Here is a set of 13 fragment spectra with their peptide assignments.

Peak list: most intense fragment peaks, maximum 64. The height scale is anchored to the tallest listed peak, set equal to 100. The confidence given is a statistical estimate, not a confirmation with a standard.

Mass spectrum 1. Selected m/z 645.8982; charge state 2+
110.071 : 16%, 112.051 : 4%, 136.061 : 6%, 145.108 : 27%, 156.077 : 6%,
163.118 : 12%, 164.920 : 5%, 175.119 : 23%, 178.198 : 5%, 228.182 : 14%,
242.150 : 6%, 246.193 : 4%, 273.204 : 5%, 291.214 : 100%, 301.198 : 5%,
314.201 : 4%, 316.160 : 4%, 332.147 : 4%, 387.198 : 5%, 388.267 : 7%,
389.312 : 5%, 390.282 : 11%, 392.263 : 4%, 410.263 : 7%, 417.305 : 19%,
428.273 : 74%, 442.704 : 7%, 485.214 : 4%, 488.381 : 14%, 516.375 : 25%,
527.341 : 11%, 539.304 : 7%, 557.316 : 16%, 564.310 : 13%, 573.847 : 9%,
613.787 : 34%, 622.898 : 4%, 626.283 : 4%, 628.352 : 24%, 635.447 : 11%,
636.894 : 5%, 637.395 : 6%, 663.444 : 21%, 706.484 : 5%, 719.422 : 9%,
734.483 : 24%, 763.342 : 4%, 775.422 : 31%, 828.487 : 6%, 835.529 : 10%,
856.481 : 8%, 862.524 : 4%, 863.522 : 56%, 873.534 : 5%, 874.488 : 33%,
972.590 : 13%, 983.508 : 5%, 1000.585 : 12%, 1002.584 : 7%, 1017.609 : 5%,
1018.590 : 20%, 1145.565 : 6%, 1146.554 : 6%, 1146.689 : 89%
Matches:
1. [+144.1021]-K[+144.1021]VFAEHK[+144.1021]: 99%
Molecular formula: C52[13C]9H99N14[15N]3O13; Mass error: -0.2 ppm; Explained intensity: 60%; Order taken from the database: none
Peak annotations:
110.071  H immonium
145.108  cleaved tag
273.204  y1-H2O+
291.214  y1+
389.312  a1+
410.263  y2-H2O+
417.305  b1+
428.273  y2+
485.214  internal-FAEH
488.381  a2+
516.375  b2+
539.304  y3-H2O+
557.316  y3+
628.352  y4+
635.447  a3+
636.894  precursor-H2O++
637.395  precursor-H2O++ isotope
663.444  b3+
706.484  a4+
734.483  b4+
775.422  y5+
835.529  a5+
856.481  y6-H2O+
863.522  b5+
874.488  y6+
972.590  a6+
1000.585  b6+

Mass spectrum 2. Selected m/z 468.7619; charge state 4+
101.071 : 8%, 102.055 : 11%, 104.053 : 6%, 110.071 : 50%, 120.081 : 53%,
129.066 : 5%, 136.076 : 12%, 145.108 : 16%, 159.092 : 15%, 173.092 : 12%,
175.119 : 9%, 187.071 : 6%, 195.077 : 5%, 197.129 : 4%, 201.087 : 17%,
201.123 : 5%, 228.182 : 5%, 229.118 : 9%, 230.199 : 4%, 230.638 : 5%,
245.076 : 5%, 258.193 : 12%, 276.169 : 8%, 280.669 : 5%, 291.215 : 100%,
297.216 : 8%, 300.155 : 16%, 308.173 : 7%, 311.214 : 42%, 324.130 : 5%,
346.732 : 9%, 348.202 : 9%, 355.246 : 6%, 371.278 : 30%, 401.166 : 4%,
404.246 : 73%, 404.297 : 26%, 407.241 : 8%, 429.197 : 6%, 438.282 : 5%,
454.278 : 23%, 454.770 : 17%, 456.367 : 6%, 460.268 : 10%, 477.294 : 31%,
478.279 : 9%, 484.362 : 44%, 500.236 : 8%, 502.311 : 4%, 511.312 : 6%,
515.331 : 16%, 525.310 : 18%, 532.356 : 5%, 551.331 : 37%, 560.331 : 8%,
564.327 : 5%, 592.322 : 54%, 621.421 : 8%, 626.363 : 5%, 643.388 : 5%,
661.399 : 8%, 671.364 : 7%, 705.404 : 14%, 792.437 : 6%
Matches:
1. [+144.1021]-LIIHADELAQM[+15.9949]WK[+144.1021]: 99%
Molecular formula: C80[13C]6H138N20[15N]2O22S; Mass error: -1.8 ppm; Explained intensity: 53%; Protein's organism: Mus musculus; Order taken from the database: E7-L8, A9-M11
Peak annotations:
101.071  Q immonium
102.055  E immonium
104.053  M immonium
110.071  H immonium
145.108  cleaved tag
159.092  W immonium
187.071  internal-AD
230.199  a1+
230.638  y2-NH3++
245.076  internal-DE
258.193  b1+
291.215  y1+
311.214  b4++
324.130  internal-HAD
346.732  b5++
371.278  b2+
404.246  b6++
429.197  internal-ADEL
456.367  a3+
460.268  y2-NH3+
477.294  y2+
484.362  b3+
525.310  b8++
560.331  y3-CH4SO+
621.421  b4+

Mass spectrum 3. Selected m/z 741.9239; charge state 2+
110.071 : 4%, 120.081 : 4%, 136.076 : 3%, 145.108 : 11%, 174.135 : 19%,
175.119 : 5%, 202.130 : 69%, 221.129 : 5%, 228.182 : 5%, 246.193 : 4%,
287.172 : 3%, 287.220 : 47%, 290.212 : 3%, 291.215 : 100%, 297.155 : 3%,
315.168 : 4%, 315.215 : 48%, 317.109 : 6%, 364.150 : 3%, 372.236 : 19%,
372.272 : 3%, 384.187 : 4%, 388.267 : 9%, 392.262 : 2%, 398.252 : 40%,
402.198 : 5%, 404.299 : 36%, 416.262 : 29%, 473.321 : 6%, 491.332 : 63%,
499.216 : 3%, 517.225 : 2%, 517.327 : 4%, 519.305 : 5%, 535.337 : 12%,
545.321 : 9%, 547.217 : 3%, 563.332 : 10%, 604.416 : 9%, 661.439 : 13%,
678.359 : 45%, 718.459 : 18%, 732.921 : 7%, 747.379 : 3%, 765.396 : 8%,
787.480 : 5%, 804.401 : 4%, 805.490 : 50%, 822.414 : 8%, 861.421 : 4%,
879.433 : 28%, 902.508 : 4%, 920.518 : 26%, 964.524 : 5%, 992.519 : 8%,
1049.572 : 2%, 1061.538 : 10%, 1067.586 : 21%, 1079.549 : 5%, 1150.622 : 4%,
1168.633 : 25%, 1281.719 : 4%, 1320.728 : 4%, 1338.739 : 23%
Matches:
1. [+144.1021]-GITFDSGGISIK[+144.1021]: 99%
Molecular formula: C61[13C]6H111N15[15N]2O20; Mass error: -0.1 ppm; Explained intensity: 88%; Protein's organism: Mus musculus; Order taken from the database: none
Peak annotations:
120.081  F immonium
145.108  cleaved tag
174.135  a1+
202.130  b1+
287.220  a2+
291.215  y1+
315.168  internal-SGGI
315.215  b2+
317.109  internal-DSGG
364.150  internal-TFD
388.267  a3+
398.252  b3-H2O+
404.299  y2+
416.262  b3+
473.321  y3-H2O+
491.332  y3+
535.337  a4+
545.321  b4-H2O+
563.332  b4+
604.416  y4+
661.439  y5+
678.359  b5+
718.459  y6+
732.921  precursor-H2O++
747.379  b6-H2O+
765.396  b6+
787.480  y7-H2O+
804.401  b7-H2O+
805.490  y7+
822.414  b7+
861.421  b8-H2O+
879.433  b8+
902.508  y8-H2O+
920.518  y8+
964.524  a9+
992.519  b9+
1049.572  y9-H2O+
1061.538  b10-H2O+
1067.586  y9+
1079.549  b10+
1150.622  y10-H2O+
1168.633  y10+
1281.719  y11+

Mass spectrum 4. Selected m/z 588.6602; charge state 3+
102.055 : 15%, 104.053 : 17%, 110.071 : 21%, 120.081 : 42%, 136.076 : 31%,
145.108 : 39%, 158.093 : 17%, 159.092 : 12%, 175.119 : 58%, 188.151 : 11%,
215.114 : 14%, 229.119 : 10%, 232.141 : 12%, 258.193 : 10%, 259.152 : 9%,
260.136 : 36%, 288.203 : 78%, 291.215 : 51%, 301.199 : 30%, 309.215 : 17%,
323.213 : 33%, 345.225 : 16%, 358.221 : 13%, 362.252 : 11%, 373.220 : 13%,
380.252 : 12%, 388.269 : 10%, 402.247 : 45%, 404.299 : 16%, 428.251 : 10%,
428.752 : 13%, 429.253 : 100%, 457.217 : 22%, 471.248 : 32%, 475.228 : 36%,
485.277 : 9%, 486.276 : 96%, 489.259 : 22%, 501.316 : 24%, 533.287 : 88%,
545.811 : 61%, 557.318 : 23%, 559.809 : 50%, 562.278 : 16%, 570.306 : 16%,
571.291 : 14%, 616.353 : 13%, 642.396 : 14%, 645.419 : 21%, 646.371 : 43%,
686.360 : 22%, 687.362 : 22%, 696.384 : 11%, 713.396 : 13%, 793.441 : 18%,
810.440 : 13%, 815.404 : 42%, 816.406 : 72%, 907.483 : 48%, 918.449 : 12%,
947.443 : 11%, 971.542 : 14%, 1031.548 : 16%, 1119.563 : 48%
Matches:
1. [+144.1021]-DIK[+144.1021]PDNFLMGIGR: 99%
Molecular formula: C73[13C]6H130N20[15N]2O21S; Mass error: -3.2 ppm; Explained intensity: 50%; Protein's organism: Mus musculus; Order taken from the database: P4-D5
Peak annotations:
104.053  M immonium
120.081  F immonium
145.108  cleaved tag
158.093  y1-NH3+
175.119  y1+
215.114  y2-NH3+
232.141  y2+
260.136  b1+
323.213  b3++
345.225  y3+
373.220  b2+
402.247  y4+
429.253  b5++
486.276  b6++
533.287  y5+
559.809  b7++
616.353  b8++
645.419  b3+
646.371  y6+
696.384  y11++
793.441  y7+
907.483  y8+
971.542  b6+
1119.563  y10+

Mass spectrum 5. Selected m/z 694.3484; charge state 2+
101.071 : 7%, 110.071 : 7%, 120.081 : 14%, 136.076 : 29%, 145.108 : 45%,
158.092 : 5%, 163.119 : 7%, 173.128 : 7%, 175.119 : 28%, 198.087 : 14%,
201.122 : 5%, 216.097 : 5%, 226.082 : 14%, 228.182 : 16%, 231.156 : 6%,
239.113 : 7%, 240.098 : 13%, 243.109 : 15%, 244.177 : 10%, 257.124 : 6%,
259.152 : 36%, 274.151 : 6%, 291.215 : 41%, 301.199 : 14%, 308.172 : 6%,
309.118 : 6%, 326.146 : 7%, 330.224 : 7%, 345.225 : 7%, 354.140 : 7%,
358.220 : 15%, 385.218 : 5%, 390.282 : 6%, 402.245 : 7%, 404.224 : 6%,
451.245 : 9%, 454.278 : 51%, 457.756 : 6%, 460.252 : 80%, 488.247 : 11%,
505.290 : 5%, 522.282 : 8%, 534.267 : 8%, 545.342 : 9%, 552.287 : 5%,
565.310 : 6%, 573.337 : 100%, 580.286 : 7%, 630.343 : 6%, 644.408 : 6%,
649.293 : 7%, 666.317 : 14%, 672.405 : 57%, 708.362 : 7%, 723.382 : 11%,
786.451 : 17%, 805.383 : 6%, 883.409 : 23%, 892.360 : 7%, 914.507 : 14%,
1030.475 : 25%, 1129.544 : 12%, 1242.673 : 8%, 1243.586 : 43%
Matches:
1. [+144.1021]-NVFC[+57.0215]GTYNIR: 99%
Molecular formula: C58[13C]3H94N17[15N]O17S; Mass error: -1.0 ppm; Explained intensity: 28%; Protein's organism: Mus musculus; Order taken from the database: G5-T6, N8-I9
Peak annotations:
120.081  F immonium
136.076  Y immonium
145.108  cleaved tag
158.092  y1-NH3+
175.119  y1+
231.156  a1+
259.152  b1+
330.224  a2+
358.220  b2+
385.218  y3-NH3+
402.245  y3+
505.290  b3+
565.310  y4+
723.382  y6+
805.383  b6-H2O+
883.409  y7+
1030.475  y8+
1129.544  y9+

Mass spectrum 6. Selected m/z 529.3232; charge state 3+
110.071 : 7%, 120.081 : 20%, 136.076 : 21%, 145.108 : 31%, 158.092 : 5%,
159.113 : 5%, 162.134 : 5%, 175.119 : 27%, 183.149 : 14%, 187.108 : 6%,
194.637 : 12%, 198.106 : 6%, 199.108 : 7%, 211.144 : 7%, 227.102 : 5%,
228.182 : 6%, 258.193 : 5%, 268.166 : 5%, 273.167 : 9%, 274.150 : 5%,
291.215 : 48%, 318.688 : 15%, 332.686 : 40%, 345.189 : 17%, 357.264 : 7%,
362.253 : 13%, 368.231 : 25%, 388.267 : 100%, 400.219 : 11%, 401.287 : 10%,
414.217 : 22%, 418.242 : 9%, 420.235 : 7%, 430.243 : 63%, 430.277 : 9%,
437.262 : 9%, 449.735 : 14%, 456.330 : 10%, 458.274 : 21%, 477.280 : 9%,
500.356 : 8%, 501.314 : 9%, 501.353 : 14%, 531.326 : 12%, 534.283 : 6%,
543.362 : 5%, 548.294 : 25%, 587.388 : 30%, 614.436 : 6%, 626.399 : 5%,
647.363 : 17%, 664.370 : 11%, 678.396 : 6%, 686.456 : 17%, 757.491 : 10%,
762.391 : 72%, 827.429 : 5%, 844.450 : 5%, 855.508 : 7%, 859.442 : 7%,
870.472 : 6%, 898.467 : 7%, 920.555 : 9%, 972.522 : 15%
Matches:
1. [+144.1021]-QFQVDPLLLPK[+144.1021]: 99%
Molecular formula: C70[13C]6H124N16[15N]2O18; Mass error: -0.3 ppm; Explained intensity: 39%; Protein's organism: Mus musculus; Order taken from the database: none
Peak annotations:
120.081  F immonium
145.108  cleaved tag
194.637  y2++
273.167  b1+
291.215  y1+
388.267  y2+
420.235  b2+
501.353  y3+
548.294  b3+
614.436  y4+
647.363  b4+
762.391  b5+
859.442  b6+
972.522  b7+

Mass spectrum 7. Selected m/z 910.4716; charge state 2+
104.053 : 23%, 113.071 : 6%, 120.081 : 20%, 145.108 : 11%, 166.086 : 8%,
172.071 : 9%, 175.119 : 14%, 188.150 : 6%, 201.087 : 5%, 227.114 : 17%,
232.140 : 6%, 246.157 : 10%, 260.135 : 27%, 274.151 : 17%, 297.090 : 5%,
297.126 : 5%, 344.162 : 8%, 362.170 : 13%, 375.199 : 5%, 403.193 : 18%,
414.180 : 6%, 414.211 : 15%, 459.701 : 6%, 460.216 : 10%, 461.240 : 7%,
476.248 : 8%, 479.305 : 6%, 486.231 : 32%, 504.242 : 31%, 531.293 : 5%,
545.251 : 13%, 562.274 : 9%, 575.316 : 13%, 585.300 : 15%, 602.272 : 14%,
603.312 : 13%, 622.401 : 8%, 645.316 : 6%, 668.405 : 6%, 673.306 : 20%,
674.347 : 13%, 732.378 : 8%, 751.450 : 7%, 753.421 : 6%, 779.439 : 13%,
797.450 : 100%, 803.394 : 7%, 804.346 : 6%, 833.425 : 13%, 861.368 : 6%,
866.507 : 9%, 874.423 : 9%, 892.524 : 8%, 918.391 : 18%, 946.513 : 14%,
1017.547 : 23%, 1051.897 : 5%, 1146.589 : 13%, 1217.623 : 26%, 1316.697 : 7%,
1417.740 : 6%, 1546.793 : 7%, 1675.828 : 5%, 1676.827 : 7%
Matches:
1. [+144.1021]-EETVAEAITGLGWSGR: 99%
Molecular formula: C76[13C]3H126N21[15N]O27; Mass error: +2.9 ppm; Explained intensity: 47%; Protein's organism: Mus musculus; Order taken from the database: G10-L11, G12-S14
Peak annotations:
145.108  cleaved tag
175.119  y1+
201.087  internal-AE
232.140  y2+
246.157  a1+
274.151  b1+
375.199  a2+
403.193  b2+
414.211  internal-GLGW
476.248  a3+
486.231  b3-H2O+
504.242  b3+
545.251  y5-NH3+
562.274  y5+
575.316  a4+
585.300  b4-H2O+
603.312  b4+
674.347  b5+
732.378  y7+
803.394  b6+
833.425  y8+
874.423  b7+
946.513  y9+
1017.547  y10+
1146.589  y11+
1217.623  y12+
1316.697  y13+
1417.740  y14+
1546.793  y15+

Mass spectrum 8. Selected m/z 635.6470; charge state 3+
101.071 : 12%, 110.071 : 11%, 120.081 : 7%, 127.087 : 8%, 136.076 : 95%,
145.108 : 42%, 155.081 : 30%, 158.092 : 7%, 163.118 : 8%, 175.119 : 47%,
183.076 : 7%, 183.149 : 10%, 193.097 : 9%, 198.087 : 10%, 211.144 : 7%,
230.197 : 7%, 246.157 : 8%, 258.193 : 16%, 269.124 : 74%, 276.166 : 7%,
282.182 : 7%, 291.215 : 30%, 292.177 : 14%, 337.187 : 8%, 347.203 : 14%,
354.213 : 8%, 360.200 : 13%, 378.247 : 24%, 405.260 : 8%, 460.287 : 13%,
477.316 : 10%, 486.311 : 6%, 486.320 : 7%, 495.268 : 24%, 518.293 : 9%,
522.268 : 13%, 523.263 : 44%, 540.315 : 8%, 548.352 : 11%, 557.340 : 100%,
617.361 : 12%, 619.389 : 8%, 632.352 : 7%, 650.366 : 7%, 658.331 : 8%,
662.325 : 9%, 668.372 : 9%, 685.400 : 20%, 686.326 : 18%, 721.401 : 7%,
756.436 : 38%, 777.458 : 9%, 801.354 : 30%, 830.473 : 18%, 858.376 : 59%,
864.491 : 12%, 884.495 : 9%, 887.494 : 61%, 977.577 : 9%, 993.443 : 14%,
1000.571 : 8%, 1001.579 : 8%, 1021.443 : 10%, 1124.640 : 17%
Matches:
1. [+144.1021]-TNYYDGYQAQPLATR: 99%
Molecular formula: C82[13C]3H125N22[15N]O27; Mass error: +0.3 ppm; Explained intensity: 56%; Protein's organism: Mus musculus; Order taken from the database: none
Peak annotations:
101.071  Q immonium
136.076  Y immonium
145.108  cleaved tag
158.092  y1-NH3+
175.119  y1+
183.149  internal-PL-CO
211.144  internal-PL
246.157  b1+
276.166  y2+
282.182  internal-PLA
347.203  y3+
360.200  b2+
460.287  y4+
495.268  a3+
523.263  b3+
540.315  y5-NH3+
557.340  y5+
658.331  a4+
668.372  y6-NH3+
685.400  y6+
686.326  b4+
756.436  y7+
801.354  b5+
858.376  b6+
884.495  y8+
993.443  a7+
1021.443  b7+

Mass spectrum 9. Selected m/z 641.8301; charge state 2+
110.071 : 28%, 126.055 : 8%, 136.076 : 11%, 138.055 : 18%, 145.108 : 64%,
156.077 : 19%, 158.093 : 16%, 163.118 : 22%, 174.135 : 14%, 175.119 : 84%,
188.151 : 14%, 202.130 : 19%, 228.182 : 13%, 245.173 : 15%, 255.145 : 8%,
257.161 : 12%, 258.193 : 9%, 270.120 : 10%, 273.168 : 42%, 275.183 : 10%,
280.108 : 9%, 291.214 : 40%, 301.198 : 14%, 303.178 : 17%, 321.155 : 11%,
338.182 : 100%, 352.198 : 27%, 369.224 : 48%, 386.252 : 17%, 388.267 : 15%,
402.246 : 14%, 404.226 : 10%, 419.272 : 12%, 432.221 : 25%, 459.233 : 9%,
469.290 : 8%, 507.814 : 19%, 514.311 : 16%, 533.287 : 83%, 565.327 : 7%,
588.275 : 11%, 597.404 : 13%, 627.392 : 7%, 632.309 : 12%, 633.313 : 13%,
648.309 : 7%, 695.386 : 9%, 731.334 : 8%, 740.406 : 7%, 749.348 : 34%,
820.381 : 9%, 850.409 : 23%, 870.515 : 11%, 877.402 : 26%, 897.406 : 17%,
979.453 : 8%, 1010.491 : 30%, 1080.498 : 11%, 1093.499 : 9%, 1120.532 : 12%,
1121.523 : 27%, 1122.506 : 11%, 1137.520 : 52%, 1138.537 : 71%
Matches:
1. [+144.1021]-QGEEFEQK[+144.1021]: 85%
Molecular formula: C50[13C]6H87N13[15N]2O19; Mass error: +0.9 ppm; Explained intensity: 19%; Protein's organism: Mus musculus; Order taken from the database: G2-E3, F5-E6
Peak annotations:
145.108  cleaved tag
245.173  a1+
273.168  b1+
291.214  y1+
402.246  y2-NH3+
419.272  y2+
459.233  b3+
588.275  b4+
633.313  precursor-NH3++
695.386  y4+
1010.491  y7+

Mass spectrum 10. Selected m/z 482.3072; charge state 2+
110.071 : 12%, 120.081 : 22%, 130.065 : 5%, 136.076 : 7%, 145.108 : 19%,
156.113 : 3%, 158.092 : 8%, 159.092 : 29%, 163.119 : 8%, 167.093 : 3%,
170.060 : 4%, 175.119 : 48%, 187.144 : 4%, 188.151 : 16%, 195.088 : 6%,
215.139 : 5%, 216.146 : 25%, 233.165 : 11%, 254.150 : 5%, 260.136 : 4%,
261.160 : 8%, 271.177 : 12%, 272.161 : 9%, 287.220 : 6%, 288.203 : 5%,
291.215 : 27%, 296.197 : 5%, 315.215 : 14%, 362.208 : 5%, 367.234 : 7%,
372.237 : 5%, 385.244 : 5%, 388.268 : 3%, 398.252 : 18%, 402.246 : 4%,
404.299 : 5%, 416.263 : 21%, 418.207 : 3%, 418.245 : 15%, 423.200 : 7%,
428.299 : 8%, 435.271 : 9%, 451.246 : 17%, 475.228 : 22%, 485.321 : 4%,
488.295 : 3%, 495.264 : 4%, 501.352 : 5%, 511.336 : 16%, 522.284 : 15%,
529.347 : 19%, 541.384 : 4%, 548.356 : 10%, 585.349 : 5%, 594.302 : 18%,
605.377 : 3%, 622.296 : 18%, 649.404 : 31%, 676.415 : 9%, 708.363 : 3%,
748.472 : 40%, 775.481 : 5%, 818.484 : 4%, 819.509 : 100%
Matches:
1. [+144.1021]-AVTIFIR: 99%
Molecular formula: C43[13C]3H78N11[15N]O10; Mass error: -3.8 ppm; Explained intensity: 50%; Protein's organism: Mus musculus; Order taken from the database: none
Peak annotations:
120.081  F immonium
145.108  cleaved tag
158.092  y1-NH3+
175.119  y1+
187.144  internal-TI-CO
188.151  a1+
215.139  internal-TI
216.146  b1+
233.165  internal-IF-CO
261.160  internal-IF
271.177  y2-NH3+
287.220  a2+
288.203  y2+
315.215  b2+
362.208  internal-TIF
388.268  a3+
398.252  b3-H2O+
416.263  b3+
418.245  y3-NH3+
435.271  y3+
501.352  a4+
511.336  b4-H2O+
529.347  b4+
548.356  y4+
649.404  y5+
676.415  b5+
748.472  y6+

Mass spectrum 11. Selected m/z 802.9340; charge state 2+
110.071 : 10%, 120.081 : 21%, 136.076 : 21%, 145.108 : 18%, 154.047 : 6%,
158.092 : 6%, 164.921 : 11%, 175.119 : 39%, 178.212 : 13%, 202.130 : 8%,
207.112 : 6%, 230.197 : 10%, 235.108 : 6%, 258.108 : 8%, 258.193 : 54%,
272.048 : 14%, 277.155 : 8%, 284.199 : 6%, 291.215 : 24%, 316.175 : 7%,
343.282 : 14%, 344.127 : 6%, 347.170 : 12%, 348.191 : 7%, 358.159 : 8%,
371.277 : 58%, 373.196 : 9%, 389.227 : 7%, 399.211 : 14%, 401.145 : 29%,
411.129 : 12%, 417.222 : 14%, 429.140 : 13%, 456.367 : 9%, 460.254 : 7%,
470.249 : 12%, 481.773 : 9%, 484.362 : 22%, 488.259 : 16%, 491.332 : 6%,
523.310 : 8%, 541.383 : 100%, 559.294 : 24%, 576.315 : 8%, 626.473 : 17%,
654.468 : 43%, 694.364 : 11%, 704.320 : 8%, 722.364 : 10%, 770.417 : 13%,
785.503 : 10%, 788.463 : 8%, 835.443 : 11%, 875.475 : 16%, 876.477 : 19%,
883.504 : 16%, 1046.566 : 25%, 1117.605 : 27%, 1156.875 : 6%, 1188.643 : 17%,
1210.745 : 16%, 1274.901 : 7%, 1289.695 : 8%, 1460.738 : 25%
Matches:
1. [+144.1021]-GNTAAYLLYAFTR: 99%
Molecular formula: C72[13C]3H113N18[15N]O20; Mass error: +3.4 ppm; Explained intensity: 34%; Protein's organism: Mus musculus; Order taken from the database: L8-T12
Peak annotations:
120.081  F immonium
136.076  Y immonium
145.108  cleaved tag
158.092  y1-NH3+
175.119  y1+
202.130  b1+
316.175  b2+
348.191  internal-AYL
389.227  a3+
399.211  b3-H2O+
417.222  b3+
470.249  b4-H2O+
488.259  b4+
559.294  b5+
694.364  a6+
722.364  b6+
770.417  y6+
835.443  b7+
883.504  y7+
1046.566  y8+
1117.605  y9+
1188.643  y10+
1289.695  y11+

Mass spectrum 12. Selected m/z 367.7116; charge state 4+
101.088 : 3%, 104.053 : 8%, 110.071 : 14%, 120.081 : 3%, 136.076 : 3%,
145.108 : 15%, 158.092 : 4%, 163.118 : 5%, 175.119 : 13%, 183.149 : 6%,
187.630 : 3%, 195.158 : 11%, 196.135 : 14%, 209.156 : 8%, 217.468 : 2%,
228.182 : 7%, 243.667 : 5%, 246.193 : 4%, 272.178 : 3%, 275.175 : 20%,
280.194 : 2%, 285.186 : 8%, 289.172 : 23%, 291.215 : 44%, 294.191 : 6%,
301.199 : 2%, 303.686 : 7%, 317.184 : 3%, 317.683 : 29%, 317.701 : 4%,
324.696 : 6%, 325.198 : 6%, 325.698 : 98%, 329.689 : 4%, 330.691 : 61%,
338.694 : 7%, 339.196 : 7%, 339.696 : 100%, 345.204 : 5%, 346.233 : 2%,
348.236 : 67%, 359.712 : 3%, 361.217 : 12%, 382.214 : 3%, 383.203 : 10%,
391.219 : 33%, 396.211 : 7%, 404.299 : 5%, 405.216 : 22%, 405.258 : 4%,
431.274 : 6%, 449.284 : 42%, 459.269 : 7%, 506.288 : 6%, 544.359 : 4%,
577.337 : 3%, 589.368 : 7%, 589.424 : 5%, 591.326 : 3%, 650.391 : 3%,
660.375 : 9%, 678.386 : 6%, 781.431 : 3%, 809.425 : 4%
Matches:
1. [+144.1021]-K[+144.1021]C[+57.0215]TMPLTGK[+144.1021]: 90%
Molecular formula: C55[13C]9H114N15[15N]3O16S2; Mass error: -9.6 ppm; Explained intensity: 51%; Order taken from the database: P5-L6
Peak annotations:
104.053  M immonium
145.108  cleaved tag
209.156  b1++
289.172  b2++
291.215  y1+
330.691  b3-H2O++
339.696  b3++
348.236  y2+
396.211  b4-H2O++
405.216  b4++
431.274  y3-H2O+
449.284  y3+
544.359  y4-H2O+
577.337  b2+
650.391  a3+
660.375  b3-H2O+
678.386  b3+
781.431  a4+
809.425  b4+

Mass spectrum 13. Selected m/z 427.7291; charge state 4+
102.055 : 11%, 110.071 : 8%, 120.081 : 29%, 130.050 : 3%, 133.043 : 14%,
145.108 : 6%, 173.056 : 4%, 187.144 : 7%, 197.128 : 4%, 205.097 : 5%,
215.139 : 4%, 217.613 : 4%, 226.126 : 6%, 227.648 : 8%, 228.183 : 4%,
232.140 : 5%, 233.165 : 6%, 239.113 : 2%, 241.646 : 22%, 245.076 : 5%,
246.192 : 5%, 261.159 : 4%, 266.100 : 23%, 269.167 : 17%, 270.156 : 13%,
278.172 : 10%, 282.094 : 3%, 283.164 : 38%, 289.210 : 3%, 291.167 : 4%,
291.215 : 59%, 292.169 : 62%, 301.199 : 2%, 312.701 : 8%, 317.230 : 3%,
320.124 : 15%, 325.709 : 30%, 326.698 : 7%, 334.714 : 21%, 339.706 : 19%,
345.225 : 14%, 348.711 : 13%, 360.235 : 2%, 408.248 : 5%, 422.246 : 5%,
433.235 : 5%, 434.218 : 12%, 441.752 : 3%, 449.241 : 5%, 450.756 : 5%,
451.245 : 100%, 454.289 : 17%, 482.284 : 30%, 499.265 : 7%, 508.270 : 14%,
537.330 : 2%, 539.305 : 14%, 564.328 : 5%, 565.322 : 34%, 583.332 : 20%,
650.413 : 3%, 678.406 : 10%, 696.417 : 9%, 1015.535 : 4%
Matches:
1. [+144.1021]-SLHTLFGDELC[+57.0215]K[+144.1021]: 99%
Molecular formula: C70[13C]6H122N18[15N]2O22S; Mass error: -1.9 ppm; Explained intensity: 77%; Protein's organism: Bos taurus; Order taken from the database: none
Peak annotations:
102.055  E immonium
110.071  H immonium
120.081  F immonium
133.043  C(cam) immonium
145.108  cleaved tag
173.056  internal-GD
187.144  internal-TL-CO
197.128  internal-TL-H2O
205.097  internal-FG
215.139  internal-TL
217.613  y2-NH3++
226.126  y2++
232.140  b1+
233.165  internal-LF-CO
239.113  internal-HT
241.646  b3++
245.076  internal-DE
261.159  internal-LF
283.164  b4-H2O++
291.215  y1+
292.169  b4++
317.230  a2+
320.124  internal-FGD
339.706  b5-H2O++
345.225  b2+
348.711  b5++
422.246  b6++
433.235  y2-H2O+
434.218  y2-NH3+
441.752  b7-H2O++
450.756  b7++
451.245  y2+
454.289  a3+
482.284  b3+
499.265  b8-H2O++
508.270  b8++
564.328  y3+
565.322  b4-H2O+
583.332  b4+
678.406  b5-H2O+
696.417  b5+
1015.535  b8+

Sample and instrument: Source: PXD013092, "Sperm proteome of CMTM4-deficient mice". The origin of the sample is Mus musculus. Sample conditions: material: sperm; itraq mix: Cmtm4 knockout and wild type. The peptides result from digestion with trypsin. For these measurements the instrument was Q Exactive.